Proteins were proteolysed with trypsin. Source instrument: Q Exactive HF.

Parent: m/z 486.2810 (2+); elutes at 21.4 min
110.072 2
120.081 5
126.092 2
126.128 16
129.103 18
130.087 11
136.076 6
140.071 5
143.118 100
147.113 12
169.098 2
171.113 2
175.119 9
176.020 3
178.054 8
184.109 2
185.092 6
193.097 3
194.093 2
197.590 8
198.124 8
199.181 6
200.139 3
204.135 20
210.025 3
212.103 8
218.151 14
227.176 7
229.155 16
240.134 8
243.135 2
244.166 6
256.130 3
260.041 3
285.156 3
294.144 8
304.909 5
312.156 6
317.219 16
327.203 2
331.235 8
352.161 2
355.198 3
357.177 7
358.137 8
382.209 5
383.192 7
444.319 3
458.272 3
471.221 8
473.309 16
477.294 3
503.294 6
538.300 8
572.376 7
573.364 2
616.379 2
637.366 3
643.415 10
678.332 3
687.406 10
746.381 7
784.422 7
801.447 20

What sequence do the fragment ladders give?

Charge 2+ and m/z 486.2810 put the neutral mass of the precursor at 970.547 Da.

y series (read from the C-terminus; start 19.018, water plus a proton):
y1 147.113: +128.095 = K
y2 218.151: +71.038 = A
y3 331.235: +113.084 = L/I
y4 444.319: +113.084 = L/I
y5 573.364: +129.045 = E
y6 687.406: +114.042 = N
y7 801.447: +114.041 = N
Step from the final y ion to the whole peptide (MH+): 170.11 = L/I with the terminal +57.02

b-ion series, N-terminus onward, starting at 1.007 (a proton):
b1 171.113: +170.106 = L/I with the terminal +57.02
b2 285.156: +114.043 = N

Matched to (cam)-LNNELLAK, 970.545 Da calc. These steps cannot tell L from I.

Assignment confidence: probable
Marked peaks:
y1-H2O: 129.103
y1-NH3: 130.087
a1: 143.118
y1: 147.113
b1: 171.113
y2-H2O: 200.139
y2: 218.151
b2: 285.156
y3: 331.235
int. NEL: 357.177
int. NNE: 358.137
y4: 444.319
int. NNEL: 471.221
y5: 573.364
y6: 687.406
y7-NH3: 784.422
y7: 801.447